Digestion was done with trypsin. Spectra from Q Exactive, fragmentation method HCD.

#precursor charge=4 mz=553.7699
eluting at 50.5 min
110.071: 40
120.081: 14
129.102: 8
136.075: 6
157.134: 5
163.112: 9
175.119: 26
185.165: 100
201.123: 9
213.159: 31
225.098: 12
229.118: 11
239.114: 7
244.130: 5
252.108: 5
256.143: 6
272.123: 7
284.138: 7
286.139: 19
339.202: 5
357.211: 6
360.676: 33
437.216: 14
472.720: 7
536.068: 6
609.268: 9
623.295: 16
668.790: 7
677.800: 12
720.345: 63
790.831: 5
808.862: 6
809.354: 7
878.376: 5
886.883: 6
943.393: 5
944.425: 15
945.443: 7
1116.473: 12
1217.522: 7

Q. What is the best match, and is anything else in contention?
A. LVLDGVFNHTGDSHPWFDR, probability 99%

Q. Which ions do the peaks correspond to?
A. immonium H at 110.071; immonium F at 120.081; y1 at 175.119; a2 at 185.165; LD-CO internal at 201.123; b2 at 213.159; SH internal at 225.098; LD internal at 229.118; HT internal at 239.114; NH internal at 252.108; PW-CO internal at 256.143; DGV internal at 272.123; PW internal at 284.138; LDG internal at 286.139; y5^2 at 360.676; y3 at 437.216; y7^2 at 472.720; y10^2 at 609.268; y4 at 623.295; y11-H2O^2 at 668.790; y11^2 at 677.800; y5 at 720.345; y7 at 944.425; y9 at 1116.473; y10 at 1217.522

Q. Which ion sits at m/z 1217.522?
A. The peak at m/z 1217.522 comes from y10, that is, the last 10 residues (TGDSHPWFDR), charge 1+.

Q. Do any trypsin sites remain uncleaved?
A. None present.

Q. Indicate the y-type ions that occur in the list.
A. y1, y3, y4, y5, y7, y9, y10 and y11.

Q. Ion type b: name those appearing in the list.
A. b2.